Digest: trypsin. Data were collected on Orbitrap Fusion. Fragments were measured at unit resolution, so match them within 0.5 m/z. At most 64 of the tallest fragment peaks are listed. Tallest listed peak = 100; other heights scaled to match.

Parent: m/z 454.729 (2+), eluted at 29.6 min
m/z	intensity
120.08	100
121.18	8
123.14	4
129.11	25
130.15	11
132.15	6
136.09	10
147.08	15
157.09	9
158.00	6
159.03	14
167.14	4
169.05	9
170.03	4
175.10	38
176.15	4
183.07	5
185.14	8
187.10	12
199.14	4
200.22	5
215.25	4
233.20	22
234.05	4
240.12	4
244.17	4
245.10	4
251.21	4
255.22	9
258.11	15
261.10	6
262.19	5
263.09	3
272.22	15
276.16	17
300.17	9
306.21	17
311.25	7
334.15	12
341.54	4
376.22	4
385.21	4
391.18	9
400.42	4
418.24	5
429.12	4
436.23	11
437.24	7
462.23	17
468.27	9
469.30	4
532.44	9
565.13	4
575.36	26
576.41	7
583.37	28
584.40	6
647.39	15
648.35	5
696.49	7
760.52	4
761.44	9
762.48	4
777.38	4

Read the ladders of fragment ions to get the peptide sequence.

The precursor ion (m/z 454.729, charge 2+) has a neutral mass of 907.443 Da.

The y series is read from the C-terminus and starts from water plus a proton (19.018):
y1 147.08: +128.06 = K/Q
y2 276.16: +129.08 = E
y3 391.18: +115.02 = D
y4 462.23: +71.05 = A
y5 575.36: +113.13 = L/I
y6 761.44: +186.08 = W
How far from the last y ion to MH+? 147.01 = F

We match the spectrum to FWIADEK, calculated mass 907.444 Da. Note that the steps do not separate L from I or K from Q.

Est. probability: 99%
Peaks accounted for:
129.11  y1-H2O
147.08  y1
159.03  imm(W)
258.11  y2-H2O
276.16  y2
306.21  a2
334.15  b2
391.18  y3
462.23  y4
575.36  y5
576.41  y5 iso1
761.44  y6